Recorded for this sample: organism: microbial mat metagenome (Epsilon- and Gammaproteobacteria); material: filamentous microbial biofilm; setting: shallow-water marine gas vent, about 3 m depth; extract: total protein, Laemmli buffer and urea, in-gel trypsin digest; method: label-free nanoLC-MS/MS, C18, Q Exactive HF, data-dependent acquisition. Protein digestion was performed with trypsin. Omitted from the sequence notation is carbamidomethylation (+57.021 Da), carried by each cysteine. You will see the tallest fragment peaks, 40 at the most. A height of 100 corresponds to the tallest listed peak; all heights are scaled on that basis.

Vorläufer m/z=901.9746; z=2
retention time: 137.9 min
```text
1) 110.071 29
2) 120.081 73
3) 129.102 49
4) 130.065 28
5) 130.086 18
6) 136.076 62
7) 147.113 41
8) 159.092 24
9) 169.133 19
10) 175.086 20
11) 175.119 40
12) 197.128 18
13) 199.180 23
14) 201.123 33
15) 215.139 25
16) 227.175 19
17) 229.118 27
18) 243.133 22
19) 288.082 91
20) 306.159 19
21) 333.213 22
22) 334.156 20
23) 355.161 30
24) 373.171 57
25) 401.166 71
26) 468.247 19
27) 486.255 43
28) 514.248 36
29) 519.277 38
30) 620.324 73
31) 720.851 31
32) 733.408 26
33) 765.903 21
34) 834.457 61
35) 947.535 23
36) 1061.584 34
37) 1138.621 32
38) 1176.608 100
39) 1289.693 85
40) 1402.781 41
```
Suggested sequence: GDDILIDNLTITGESVK - very high
Molecular formula: C77H131N19O30; Precursor error: +2.1 ppm; Cleavages seen: 12 of 16; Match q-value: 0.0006; Neutral mass: 1801.935 Da; Order not fixed by the main ion series: G1-D3, G13-E14, S15-V16
Identified fragments: y1-H2O 129.102, y1-NH3 130.086, y1 147.113, int. LT-H2O 197.128, int. IL-CO 199.180, int. DI-CO 201.123, int. LT 215.139, int. IL 227.175, int. DI 229.118, b3 288.082, y3 333.213, a4 373.171, b4 401.166, a5 486.255, b5 514.248, y5 519.277, y6 620.324, y7 733.408, y8 834.457, y9 947.535, y10 1061.584, y11 1176.608, y12 1289.693, y13 1402.781